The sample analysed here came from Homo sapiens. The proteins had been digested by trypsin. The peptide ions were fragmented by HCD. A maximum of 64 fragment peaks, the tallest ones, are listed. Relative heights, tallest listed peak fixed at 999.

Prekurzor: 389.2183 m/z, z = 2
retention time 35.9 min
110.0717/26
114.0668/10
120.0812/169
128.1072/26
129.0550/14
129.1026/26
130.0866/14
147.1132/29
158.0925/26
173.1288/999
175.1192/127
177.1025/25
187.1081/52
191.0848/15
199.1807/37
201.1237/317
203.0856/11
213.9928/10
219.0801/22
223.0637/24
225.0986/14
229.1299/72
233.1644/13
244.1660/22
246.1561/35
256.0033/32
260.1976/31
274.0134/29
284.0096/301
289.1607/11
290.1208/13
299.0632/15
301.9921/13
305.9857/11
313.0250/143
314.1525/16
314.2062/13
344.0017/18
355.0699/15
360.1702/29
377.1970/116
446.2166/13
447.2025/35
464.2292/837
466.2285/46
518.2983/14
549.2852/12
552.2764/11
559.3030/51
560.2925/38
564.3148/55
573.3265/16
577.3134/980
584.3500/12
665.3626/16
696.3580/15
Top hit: SLISMAR (confidence 99%)
Precursor mass error: +0.8 ppm; Share of listed intensity explained: 74%; Residues whose order the peaks leave open: S1-L2
Fragment assignments:
158.0925,y1-NH3
173.1288,a2
175.1192,y1
191.0848,internal-SM-CO
201.1237,b2
203.0856,internal-MA
219.0801,internal-SM
229.1299,y2-NH3
246.1561,y2
289.1607,y5^2+
314.2062,b3
360.1702,y3-NH3
377.1970,y3
446.2166,y4-H2O
447.2025,y4-NH3
464.2292,y4
559.3030,y5-H2O
560.2925,y5-NH3
577.3134,y5